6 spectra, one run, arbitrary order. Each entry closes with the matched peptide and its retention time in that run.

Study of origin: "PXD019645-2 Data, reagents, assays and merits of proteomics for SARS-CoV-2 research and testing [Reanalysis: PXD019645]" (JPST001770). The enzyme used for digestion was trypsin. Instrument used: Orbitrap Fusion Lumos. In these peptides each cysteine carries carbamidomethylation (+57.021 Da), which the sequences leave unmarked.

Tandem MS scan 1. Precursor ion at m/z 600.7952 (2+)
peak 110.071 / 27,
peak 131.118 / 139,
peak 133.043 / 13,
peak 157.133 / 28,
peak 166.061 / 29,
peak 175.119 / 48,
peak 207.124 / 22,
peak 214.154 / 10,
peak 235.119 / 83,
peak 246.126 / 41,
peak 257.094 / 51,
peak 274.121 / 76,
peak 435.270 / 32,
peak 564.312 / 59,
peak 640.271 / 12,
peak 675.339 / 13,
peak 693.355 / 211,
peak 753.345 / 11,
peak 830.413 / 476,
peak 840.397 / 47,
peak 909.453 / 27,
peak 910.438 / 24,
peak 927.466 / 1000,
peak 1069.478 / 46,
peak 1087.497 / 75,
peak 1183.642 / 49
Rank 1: LCPHEEFLR
Estimated confidence: confident
Next best: -
Annotation:
m/z 927.47: y7
m/z 830.41: y6
m/z 693.36: y5
m/z 235.12: int. PH
m/z 274.12: b2
m/z 1087.50: y8
m/z 564.31: y4
m/z 175.12: y1
m/z 1069.48: y8-H2O
m/z 246.13: a2
m/z 435.27: y3
m/z 909.45: y7-H2O
m/z 110.07: imm. H
m/z 910.44: y7-NH3
m/z 207.12: int. PH-CO
m/z 675.34: y5-H2O
m/z 133.04: imm. C(cam)
m/z 640.27: int. PHEEF
RT: 6.8 min

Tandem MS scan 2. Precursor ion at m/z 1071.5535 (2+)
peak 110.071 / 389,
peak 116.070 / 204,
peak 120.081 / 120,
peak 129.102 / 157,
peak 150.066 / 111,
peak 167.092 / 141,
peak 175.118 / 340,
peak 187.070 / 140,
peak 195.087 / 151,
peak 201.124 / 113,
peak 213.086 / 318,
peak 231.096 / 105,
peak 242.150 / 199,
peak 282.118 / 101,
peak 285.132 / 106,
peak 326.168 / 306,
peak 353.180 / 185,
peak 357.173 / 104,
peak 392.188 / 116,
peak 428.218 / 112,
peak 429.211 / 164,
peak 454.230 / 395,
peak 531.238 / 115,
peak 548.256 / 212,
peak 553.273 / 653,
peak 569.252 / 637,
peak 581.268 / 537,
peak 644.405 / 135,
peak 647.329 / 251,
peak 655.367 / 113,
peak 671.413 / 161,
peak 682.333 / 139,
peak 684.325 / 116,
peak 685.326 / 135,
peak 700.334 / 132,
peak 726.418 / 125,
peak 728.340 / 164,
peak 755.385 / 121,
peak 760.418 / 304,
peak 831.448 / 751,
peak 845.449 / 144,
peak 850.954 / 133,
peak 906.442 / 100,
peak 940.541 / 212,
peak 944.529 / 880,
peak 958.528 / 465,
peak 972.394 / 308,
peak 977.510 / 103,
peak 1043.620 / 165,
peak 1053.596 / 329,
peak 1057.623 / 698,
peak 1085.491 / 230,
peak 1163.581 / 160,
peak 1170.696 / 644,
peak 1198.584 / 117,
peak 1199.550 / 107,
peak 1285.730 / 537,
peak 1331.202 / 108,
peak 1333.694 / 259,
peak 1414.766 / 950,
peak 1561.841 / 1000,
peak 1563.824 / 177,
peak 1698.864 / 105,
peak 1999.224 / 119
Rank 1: GELSGHFEDLLLAIVNCVR
Estimated confidence: confident
Next best: -
Annotation:
m/z 1561.84: y13
m/z 1414.77: y12
m/z 944.53: y8
m/z 831.45: y7
m/z 1057.62: y9
m/z 553.27: a6
m/z 1170.70: y10
m/z 581.27: b6
m/z 1285.73: y11
m/z 110.07: imm. H
m/z 175.12: y1
m/z 972.39: b9
m/z 760.42: y6
m/z 647.33: y5
m/z 1085.49: b10
m/z 548.26: y4
m/z 728.34: b7
m/z 195.09: int. GH
m/z 167.09: int. GH-CO
m/z 187.07: b2
m/z 120.08: imm. F
m/z 1198.58: b11
m/z 531.24: y4-NH3
m/z 201.12: int. LS
m/z 285.13: int. HF
m/z 282.12: int. SGH
RT: 16.6 min

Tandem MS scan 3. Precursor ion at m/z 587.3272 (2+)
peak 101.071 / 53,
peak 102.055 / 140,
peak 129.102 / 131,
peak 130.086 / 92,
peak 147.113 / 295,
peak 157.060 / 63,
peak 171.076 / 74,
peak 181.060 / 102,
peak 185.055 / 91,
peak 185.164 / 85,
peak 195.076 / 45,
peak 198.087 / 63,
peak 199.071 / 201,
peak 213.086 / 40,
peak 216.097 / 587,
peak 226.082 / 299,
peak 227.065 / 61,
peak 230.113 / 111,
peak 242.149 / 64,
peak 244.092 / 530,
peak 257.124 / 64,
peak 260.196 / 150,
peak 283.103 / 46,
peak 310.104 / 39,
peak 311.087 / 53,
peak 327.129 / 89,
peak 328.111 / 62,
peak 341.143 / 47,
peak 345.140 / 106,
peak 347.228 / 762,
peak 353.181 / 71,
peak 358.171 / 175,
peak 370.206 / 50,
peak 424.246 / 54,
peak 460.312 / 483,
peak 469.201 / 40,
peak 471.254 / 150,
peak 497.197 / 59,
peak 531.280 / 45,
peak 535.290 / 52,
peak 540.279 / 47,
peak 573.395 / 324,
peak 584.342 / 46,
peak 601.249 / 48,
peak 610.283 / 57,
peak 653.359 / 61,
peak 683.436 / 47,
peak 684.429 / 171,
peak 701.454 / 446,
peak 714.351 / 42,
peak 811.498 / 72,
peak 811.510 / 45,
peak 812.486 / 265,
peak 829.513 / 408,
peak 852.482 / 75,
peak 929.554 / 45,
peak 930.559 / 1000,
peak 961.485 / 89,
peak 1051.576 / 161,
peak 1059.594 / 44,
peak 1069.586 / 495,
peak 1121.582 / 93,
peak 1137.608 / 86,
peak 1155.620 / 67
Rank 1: NETQQIISLK
Estimated confidence: confident
Next best: -
Annotation:
m/z 930.56: y8
m/z 347.23: y3
m/z 216.10: a2
m/z 244.09: b2
m/z 460.31: y4
m/z 701.45: y6
m/z 829.51: y7
m/z 573.40: y5
m/z 226.08: b2-H2O
m/z 147.11: y1
m/z 812.49: y7-NH3
m/z 358.17: int. TQQ
m/z 684.43: y6-NH3
m/z 471.25: int. TQQI
m/z 260.20: y2
m/z 102.06: imm. E
m/z 129.10: y1-H2O
m/z 230.11: int. TQ
m/z 345.14: b3
m/z 130.09: y1-NH3
m/z 327.13: b3-H2O
m/z 811.50: y7-H2O
m/z 257.12: int. QQ
m/z 242.15: int. QI
m/z 328.11: b3-NH3
m/z 227.07: b2-NH3
m/z 101.07: imm. Q
m/z 370.21: int. QQI
m/z 1059.59: y9
RT: 8.8 min

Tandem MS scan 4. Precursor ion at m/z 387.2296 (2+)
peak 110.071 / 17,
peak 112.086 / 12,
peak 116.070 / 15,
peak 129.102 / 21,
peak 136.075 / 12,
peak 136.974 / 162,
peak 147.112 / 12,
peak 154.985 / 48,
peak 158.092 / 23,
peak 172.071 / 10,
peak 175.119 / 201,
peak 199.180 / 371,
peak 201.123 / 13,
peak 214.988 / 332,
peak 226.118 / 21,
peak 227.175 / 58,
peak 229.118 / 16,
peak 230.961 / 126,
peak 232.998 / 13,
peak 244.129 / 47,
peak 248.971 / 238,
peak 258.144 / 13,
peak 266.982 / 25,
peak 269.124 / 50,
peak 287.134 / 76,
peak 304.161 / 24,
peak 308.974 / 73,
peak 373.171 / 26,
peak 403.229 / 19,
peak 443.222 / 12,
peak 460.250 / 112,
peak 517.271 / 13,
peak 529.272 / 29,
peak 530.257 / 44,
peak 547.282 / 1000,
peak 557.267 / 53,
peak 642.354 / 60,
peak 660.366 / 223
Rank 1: LLSGVER
Estimated confidence: confident
Next best: -
Annotation:
m/z 547.28: y5
m/z 199.18: a2
m/z 660.37: y6
m/z 175.12: y1
m/z 460.25: y4
m/z 287.13: y2-NH3
m/z 642.35: y6-H2O
m/z 227.18: b2
m/z 244.13: int. SGV
m/z 530.26: y5-NH3
m/z 529.27: y5-H2O
m/z 373.17: int. SGVE
m/z 304.16: y2
m/z 158.09: y1-NH3
m/z 226.12: int. SGV-H2O
m/z 403.23: y3
m/z 229.12: int. VE
m/z 258.14: int. LSG
m/z 201.12: int. LS
m/z 112.09: imm. R-NH3
m/z 443.22: y4-NH3
RT: 5.8 min

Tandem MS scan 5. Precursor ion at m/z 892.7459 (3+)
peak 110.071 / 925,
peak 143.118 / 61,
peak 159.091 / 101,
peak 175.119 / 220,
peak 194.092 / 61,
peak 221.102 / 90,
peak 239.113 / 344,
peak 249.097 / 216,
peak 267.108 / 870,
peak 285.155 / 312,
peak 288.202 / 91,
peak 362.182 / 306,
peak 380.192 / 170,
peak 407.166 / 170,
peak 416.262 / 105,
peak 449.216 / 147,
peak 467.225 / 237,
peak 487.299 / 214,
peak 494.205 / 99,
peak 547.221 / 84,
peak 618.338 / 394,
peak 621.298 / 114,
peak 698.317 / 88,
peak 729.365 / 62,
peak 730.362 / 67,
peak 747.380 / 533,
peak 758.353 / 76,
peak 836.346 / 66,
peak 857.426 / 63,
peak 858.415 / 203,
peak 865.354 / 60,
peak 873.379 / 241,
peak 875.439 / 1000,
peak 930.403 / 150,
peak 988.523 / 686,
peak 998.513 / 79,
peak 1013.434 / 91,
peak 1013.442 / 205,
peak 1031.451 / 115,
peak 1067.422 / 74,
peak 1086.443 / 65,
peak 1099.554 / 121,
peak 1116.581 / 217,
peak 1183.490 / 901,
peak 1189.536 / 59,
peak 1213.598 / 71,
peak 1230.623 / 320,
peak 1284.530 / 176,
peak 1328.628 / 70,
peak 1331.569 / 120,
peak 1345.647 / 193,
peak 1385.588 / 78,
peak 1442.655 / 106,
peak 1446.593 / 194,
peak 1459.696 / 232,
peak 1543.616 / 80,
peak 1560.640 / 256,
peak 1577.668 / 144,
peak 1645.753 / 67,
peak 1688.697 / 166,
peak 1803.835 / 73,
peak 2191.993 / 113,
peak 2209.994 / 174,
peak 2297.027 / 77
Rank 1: HEISPGHDGTWNDNQLQEMAQLR
Estimated confidence: confident
Next best: -
Annotation:
m/z 875.44: y7
m/z 110.07: imm. H
m/z 267.11: b2
m/z 988.52: y8
m/z 747.38: y6
m/z 618.34: y5
m/z 239.11: a2
m/z 1230.62: y10
m/z 362.18: b3-H2O
m/z 1560.64: b14
m/z 873.38: b8
m/z 467.23: b4
m/z 1459.70: y12
m/z 175.12: y1
m/z 1116.58: y9
m/z 249.10: b2-H2O
m/z 487.30: y4
m/z 1013.44: b10-H2O
m/z 858.42: y7-NH3
m/z 1446.59: b13
m/z 1345.65: y11
m/z 2209.99: y19
m/z 380.19: b3
m/z 407.17: int. PGHD
m/z 1688.70: b15
m/z 930.40: b9
m/z 449.22: b4-H2O
m/z 1099.55: y9-NH3
m/z 1331.57: b12
m/z 1031.45: b10
m/z 621.30: b6
m/z 2191.99: y19-H2O
m/z 1442.66: y12-NH3
m/z 416.26: y3
m/z 159.09: imm. W
m/z 288.20: y2
m/z 1543.62: b14-NH3
m/z 2297.03: y20
m/z 758.35: b7
m/z 1803.84: y15
m/z 1213.60: y10-NH3
m/z 1328.63: y11-NH3
m/z 730.36: a7
m/z 836.35: b15-NH3++
m/z 857.43: y7-H2O
m/z 729.37: y6-H2O
RT: 10.3 min

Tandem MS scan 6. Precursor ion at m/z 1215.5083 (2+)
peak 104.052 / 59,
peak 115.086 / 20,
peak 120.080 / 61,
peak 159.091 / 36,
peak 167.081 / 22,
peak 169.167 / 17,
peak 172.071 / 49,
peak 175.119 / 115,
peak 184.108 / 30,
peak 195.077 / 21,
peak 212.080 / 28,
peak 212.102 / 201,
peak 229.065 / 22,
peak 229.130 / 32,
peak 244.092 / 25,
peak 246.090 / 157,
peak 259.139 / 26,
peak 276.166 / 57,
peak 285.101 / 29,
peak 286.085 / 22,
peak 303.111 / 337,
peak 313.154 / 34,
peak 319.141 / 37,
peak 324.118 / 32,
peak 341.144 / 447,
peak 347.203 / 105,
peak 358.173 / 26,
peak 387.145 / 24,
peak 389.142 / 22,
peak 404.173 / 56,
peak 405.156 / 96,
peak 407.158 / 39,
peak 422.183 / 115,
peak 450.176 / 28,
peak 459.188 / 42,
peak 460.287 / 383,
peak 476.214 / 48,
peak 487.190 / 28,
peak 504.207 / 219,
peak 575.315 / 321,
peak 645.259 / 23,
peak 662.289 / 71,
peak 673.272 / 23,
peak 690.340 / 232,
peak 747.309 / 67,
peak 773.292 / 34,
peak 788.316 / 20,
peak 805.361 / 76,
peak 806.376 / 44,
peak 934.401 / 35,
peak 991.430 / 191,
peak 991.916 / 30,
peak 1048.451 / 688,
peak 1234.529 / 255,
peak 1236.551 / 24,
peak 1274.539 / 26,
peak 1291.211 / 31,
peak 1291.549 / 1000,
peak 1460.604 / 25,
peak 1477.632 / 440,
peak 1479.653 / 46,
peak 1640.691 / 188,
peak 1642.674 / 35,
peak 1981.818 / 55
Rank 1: MNGFPNEYWGWGGEDDDIATR
Estimated confidence: confident
Next best: -
Annotation:
m/z 1291.55: y12
m/z 1048.45: y10
m/z 341.14: int. PNE
m/z 1477.63: y13
m/z 460.29: y4
m/z 303.11: b3
m/z 575.32: y5
m/z 1234.53: y11
m/z 690.34: y6
m/z 504.21: int. PNEY
m/z 212.10: int. PN
m/z 991.43: y9
m/z 1640.69: y14
m/z 246.09: b2
m/z 422.18: a4
m/z 175.12: y1
m/z 347.20: y3
m/z 805.36: y7
m/z 747.31: int. PNEYWG
m/z 120.08: imm. F
m/z 104.05: imm. M
m/z 276.17: y2
m/z 172.07: int. NG
m/z 407.16: int. NEY
m/z 319.14: int. NGF
m/z 159.09: imm. W
m/z 934.40: y8
m/z 773.29: b7-NH3
m/z 184.11: int. PN-CO
m/z 285.10: b3-H2O
m/z 450.18: b4
m/z 259.14: y2-NH3
m/z 244.09: int. NE
m/z 1460.60: y13-NH3
m/z 286.09: b3-NH3
m/z 389.14: int. NEY-H2O
m/z 229.07: b2-NH3
RT: 14.6 min